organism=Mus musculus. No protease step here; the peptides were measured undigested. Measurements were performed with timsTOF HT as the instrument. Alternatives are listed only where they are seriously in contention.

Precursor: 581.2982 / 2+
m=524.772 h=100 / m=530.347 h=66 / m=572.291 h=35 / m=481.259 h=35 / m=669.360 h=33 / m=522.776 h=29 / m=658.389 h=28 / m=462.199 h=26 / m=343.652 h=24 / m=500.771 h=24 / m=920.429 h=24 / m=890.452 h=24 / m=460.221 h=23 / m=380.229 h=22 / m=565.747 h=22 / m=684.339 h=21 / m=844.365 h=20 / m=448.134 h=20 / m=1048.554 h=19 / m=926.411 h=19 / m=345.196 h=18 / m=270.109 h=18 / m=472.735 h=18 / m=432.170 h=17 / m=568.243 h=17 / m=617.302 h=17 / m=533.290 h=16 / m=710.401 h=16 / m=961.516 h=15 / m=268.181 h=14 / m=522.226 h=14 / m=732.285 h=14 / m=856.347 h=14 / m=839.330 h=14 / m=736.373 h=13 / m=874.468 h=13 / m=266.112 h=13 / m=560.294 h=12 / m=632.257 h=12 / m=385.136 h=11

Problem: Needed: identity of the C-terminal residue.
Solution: It is alanine (A).

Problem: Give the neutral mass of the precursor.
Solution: Using (m/z − 1.00728) × 2, the mass is 1160.582 Da.

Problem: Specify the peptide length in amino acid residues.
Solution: The peptide has 11 residues.

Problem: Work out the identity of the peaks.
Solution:
530.347 y5
658.389 y6 +Q
380.229 y7 2+ +T
874.468 y8 +D
961.516 y9 +S
481.259 y9 2+
1048.554 y10 +S
524.772 y10 2+
632.257 b6
472.735 y9-NH3 2+
270.109 b3-H2O
385.136 b4-H2O
572.291 parent-H2O 2+

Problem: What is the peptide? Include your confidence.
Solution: (+42.01)-ASSDTQGKRVA (0.99)

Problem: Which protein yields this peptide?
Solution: Kynurenine 3-monooxygenase (Kmo, Q91WN4), residues 2 to 12.

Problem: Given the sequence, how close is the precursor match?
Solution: m/z (calc) = 581.2966; error = +2.8 ppm.

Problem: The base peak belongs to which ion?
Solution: m/z: 524.772 | Ion: y10 2+ | Description: the last 10 residues (SSDTQGKRVA), charge 2+

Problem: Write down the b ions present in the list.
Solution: b6.